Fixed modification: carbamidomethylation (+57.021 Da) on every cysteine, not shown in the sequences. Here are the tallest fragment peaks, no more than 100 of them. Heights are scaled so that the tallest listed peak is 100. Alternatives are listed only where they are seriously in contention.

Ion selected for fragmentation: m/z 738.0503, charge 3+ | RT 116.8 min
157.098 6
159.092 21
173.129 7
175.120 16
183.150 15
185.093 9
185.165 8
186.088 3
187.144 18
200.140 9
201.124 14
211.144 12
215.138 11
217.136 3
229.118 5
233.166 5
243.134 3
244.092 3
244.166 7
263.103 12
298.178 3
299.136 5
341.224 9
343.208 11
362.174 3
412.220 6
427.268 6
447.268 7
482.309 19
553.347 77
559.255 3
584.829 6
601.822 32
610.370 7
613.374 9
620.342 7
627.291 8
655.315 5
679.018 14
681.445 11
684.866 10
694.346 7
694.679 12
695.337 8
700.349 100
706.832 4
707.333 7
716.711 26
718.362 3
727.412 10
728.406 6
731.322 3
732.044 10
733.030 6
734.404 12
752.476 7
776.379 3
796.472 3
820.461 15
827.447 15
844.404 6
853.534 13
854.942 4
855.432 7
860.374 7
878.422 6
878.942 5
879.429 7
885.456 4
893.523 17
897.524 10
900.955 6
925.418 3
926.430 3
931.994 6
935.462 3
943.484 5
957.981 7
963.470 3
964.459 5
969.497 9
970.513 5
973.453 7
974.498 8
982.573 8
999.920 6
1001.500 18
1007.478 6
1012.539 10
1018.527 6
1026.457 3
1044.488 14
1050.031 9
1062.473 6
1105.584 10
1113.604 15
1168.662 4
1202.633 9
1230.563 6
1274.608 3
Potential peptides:
1. IPSNM(ox)WVEAWETAKPIPAR | almost certain
Mods: oxidation on M5 | Molecular formula: C101H154N26O28S | Precursor error: +6.5 ppm | Intensity explained: 51% | Cleavages seen: 16 of 18 | Protein: Rab3 GTPase-activating protein catalytic subunit (RAB3GAP1, Q15042) | Position in protein: 731-749 | Species: Homo sapiens | Observed mass: 2211.129 Da | Order not fixed by the main ion series: P15-I16, P17-A18
Peak annotations:
y1: 175.12
y3: 343.21
y5: 553.35
y6: 681.45
y6²⁺: 341.22
y7: 752.48
y8: 853.53
y8²⁺: 427.27
y9: 982.57
y10: 1168.66
y10²⁺: 584.83
y11²⁺: 620.34
y12²⁺: 684.87
y13²⁺: 734.40
y14²⁺: 827.45
y15²⁺: 900.96
y16²⁺: 957.98
y17²⁺: 1001.50
y18²⁺: 1050.03
y18³⁺: 700.35
b2: 211.14
b3: 298.18
b4: 412.22
b5: 559.26
b7: 844.40
b8: 973.45
b9: 1044.49
b10: 1230.56
b16²⁺: 935.46
y17-CH4SO²⁺: 969.50
a2: 183.15
precursor-CH4SO³⁺: 716.71
precursor-H2O³⁺: 732.04
internal-PSN: 299.14
internal-PSNM(ox)WV: 731.32
W immonium: 159.09

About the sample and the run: Species: Homo sapiens. Experimental condition: material: glioblastoma cell line cells. The technique used to fragment the peptides was HCD.